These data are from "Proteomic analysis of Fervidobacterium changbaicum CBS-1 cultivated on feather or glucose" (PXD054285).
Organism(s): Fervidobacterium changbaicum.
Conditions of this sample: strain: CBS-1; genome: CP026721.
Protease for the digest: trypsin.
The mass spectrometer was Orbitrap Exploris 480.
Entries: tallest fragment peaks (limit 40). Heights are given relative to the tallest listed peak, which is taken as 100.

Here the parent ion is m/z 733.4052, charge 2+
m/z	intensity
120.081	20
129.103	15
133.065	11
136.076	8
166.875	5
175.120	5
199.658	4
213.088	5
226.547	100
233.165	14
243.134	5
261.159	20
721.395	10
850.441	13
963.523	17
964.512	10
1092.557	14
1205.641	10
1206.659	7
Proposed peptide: FLLELEFGTAGLR (0.99)
PTMs: none
Formula: C69H108N16O19
Theoretical neutral mass: 1464.7977 Da
Precursor neutral mass: 1464.796 Da
Order not fixed by the main ion series: F1-L2, F7-L12
Assignments:
imm. F: 120.081
y1: 175.120
a2: 233.165
internal LE: 243.134
b2: 261.159
y7: 721.395
y8: 850.441
y9: 963.523
y10: 1092.557
y11: 1205.641